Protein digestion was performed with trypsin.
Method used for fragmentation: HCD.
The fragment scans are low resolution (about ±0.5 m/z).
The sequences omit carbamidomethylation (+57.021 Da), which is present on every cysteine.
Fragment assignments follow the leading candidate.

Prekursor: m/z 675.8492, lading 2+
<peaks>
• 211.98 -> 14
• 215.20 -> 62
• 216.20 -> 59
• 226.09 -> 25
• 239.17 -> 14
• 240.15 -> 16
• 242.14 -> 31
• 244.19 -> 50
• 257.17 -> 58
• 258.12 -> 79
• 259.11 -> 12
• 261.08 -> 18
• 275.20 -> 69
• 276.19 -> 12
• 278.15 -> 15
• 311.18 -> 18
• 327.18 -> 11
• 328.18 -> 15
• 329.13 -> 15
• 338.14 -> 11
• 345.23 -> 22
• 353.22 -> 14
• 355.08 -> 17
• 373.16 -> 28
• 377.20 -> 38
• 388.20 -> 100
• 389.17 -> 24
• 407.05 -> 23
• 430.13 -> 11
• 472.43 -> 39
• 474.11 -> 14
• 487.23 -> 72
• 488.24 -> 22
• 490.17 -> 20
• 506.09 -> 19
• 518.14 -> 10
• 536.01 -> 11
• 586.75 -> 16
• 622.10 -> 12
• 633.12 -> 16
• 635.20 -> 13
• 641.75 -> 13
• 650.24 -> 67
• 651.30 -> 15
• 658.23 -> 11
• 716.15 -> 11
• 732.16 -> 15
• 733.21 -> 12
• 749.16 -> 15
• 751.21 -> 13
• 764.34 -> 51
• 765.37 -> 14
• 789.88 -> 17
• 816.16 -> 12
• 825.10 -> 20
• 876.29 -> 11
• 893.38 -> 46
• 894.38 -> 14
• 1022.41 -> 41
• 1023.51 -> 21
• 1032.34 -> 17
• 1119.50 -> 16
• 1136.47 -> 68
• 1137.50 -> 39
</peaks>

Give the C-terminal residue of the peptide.
Residue: lysine (K).

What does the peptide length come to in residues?
Peptide length = 11 residues.

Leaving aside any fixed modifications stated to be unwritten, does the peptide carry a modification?
No, there is none to report.

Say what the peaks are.
  215.20 b2
  257.17 y2-H2O
  275.20 y2
  311.18 b3-H2O
  329.13 b3
  388.20 y3
  389.17 y3 isotope
  430.13 a4
  487.23 y4
  488.24 y4 isotope
  650.24 y5
  651.30 y5 isotope
  764.34 y6
  765.37 y6 isotope
  893.38 y7
  894.38 y7 isotope
  1022.41 y8
  1023.51 y8 isotope
  1119.50 y9-NH3
  1136.47 y9
  1137.50 y9 isotope

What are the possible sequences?
ITNEENYVIQK - 99%

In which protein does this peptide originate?
Putative formate dehydrogenase YrhE (yrhE, Q795Y4), residues 368 to 378.